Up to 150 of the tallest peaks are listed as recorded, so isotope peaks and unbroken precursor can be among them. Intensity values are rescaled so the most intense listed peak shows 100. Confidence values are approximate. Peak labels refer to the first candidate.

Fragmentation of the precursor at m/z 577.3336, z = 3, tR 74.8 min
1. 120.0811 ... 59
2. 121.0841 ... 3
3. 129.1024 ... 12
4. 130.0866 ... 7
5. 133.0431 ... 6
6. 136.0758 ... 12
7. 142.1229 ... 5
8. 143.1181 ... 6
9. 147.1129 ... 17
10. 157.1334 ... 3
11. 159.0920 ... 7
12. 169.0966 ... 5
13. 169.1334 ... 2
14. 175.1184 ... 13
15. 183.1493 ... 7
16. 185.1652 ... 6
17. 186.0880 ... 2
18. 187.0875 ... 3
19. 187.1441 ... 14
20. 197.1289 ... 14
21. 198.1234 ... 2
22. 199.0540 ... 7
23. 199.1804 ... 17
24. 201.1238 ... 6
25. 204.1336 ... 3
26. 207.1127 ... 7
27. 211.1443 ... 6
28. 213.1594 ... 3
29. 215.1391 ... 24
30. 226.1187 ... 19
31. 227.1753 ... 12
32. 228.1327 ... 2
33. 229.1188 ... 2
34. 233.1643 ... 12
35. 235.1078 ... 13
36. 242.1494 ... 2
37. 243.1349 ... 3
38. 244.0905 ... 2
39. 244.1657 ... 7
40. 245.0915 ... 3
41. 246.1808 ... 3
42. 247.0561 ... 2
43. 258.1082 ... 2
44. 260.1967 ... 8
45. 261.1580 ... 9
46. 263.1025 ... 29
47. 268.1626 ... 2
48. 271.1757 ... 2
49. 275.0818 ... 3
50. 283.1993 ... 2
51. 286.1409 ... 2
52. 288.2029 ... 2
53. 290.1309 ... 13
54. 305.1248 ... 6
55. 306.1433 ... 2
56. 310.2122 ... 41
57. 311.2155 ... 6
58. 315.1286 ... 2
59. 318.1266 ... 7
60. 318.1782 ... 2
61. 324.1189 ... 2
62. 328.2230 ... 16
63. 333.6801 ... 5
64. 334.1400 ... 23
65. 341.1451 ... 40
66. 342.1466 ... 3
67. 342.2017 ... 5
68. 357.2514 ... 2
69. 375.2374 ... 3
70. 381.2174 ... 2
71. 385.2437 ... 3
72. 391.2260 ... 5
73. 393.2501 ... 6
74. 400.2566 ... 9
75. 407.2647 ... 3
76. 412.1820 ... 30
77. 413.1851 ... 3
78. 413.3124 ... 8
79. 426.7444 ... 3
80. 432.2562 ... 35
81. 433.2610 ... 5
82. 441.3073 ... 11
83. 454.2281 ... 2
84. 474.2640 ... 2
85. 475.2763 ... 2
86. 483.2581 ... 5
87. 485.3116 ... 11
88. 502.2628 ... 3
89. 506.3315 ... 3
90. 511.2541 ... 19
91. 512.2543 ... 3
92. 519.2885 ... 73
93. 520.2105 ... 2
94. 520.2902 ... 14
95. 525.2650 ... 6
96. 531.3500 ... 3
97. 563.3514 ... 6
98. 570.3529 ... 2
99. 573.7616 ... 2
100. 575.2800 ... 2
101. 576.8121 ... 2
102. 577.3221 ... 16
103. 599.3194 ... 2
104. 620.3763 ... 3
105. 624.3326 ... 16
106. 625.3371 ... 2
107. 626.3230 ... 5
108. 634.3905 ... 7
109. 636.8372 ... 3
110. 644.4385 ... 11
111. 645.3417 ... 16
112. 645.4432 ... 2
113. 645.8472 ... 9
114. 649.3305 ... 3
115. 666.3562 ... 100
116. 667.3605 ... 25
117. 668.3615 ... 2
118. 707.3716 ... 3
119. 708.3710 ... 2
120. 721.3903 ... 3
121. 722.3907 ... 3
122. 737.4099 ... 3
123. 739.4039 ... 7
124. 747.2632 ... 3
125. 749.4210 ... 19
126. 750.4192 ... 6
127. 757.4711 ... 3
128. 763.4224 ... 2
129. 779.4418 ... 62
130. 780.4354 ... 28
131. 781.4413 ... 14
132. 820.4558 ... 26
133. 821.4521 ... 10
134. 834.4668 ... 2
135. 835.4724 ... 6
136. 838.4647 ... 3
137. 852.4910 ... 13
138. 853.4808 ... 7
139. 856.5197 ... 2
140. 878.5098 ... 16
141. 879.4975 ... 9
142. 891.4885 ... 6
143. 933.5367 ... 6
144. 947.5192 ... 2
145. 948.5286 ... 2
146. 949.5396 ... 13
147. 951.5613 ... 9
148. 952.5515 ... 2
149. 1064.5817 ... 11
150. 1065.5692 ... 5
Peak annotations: 120.0811 = imm. F; 121.0841 = imm. F iso1; 175.1184 = y1; 183.1493 = internal-IP-CO; 185.1652 = internal-VL-CO; 187.1441 = a2; 197.1289 = b2-H2O; 198.1234 = internal-PQ-CO; 199.1804 = internal-II-CO; 201.1238 = internal-SL; 207.1127 = internal-FS-CO; 211.1443 = internal-IP; 213.1594 = internal-VL; 215.1391 = b2; 226.1187 = internal-PQ; 227.1753 = internal-II; 233.1643 = internal-LF-CO; 235.1078 = internal-FS; 244.0905 = internal-QD; 261.1580 = internal-LF; 271.1757 = y2-NH3; 286.1409 = internal-DAV; 288.2029 = y2; 310.2122 = b3-H2O; 311.2155 = b3-H2O iso1; 315.1286 = internal-QDA; 328.2230 = b3; 333.6801 = y6^2; 341.1451 = internal-PQD; 342.1466 = internal-PQD iso1; 375.2374 = y3; 381.2174 = y7-H2O^2; 412.1820 = internal-PQDA; 413.1851 = internal-PQDA iso1; 413.3124 = a4; 432.2562 = y4; 433.2610 = y4 iso1; 441.3073 = b4; 454.2281 = internal-IPQD; 475.2763 = y9^2; 502.2628 = y5-NH3; 511.2541 = internal-PQDAV; 512.2543 = internal-PQDAV iso1; 519.2885 = y5; 520.2902 = y5 iso1; 624.3326 = internal-PQDAVL; 625.3371 = internal-PQDAVL iso1; 636.8372 = y12-NH3^2; 645.3417 = y12^2; 645.8472 = y12^2 iso1; 649.3305 = y6-NH3; 666.3562 = y6; 667.3605 = y6 iso1; 668.3615 = y6 iso2; 749.4210 = y14-H2O^2; 779.4418 = y7; 834.4668 = b8-H2O; 852.4910 = b8; 878.5098 = y8; 933.5367 = b9-H2O; 949.5396 = y9; 951.5613 = b9; 1064.5817 = y10
What it could be:
- LTIIPQDAVLFSGSLR (confidence 0.99)
Chemical formula: C79H132N20O23 | Calculated mass: 1728.9774 Da | Precursor mass error: +0.9 ppm | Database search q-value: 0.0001 | Neutral mass: 1728.979 Da

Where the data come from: Source organism: Psylliodes chrysocephalus. Experimental condition: material: whole body, adult females (pool of 4). The enzyme used for digestion was trypsin. Precursors were fragmented using HCD; instrument: Q Exactive.